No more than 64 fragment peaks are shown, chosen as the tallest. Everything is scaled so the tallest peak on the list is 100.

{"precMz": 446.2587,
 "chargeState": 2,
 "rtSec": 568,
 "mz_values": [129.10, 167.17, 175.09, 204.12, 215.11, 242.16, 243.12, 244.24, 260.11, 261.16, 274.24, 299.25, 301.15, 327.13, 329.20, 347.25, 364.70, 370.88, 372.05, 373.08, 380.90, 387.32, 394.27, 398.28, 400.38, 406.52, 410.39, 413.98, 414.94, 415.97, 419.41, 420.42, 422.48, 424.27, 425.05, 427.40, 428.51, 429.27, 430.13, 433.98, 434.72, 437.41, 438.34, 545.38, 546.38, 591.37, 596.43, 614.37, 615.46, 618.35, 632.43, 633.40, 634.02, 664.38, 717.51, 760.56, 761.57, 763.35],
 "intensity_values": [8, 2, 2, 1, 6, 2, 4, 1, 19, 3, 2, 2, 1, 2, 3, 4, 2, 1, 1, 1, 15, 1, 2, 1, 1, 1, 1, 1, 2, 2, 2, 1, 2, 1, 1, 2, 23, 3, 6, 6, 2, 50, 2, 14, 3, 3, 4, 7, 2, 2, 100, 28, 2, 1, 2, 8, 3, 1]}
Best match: MKSTGIVR, probability 99%
PTMs: none
Elemental formula: C37H70N12O11S
Calculated monoisotopic mass: 890.5008 Da
From protein: Transition state regulatory protein AbrB (abrB, P08874)
Protein's organism: Bacillus subtilis
Observed mass: 890.503 Da
Order not fixed by the main ion series: T4-V7
Fragment matches:
- 175.09: y1
- 243.12: b2-NH3
- 260.11: b2
- 329.20: b3-H2O
- 347.25: b3
- 380.90: y7++
- 427.40: y4-NH3
- 437.41: parent-H2O++
- 545.38: y5
- 546.38: y5 isotope
- 614.37: y6-H2O
- 632.43: y6
- 633.40: y6 isotope
- 717.51: b7
- 760.56: y7
- 761.57: y7 isotope

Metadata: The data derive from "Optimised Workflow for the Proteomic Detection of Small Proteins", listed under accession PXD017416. Sample source (organism): Bacillus subtilis subsp. subtilis str. 168. Sample conditions: strain: 168 trp+; material: cells (intracellular proteins); extract: Arg-C digest; method: LTQ Orbitrap Elite, CID. The technique used to fragment the peptides was CID. MS2 resolution: low (0.5 m/z tolerance).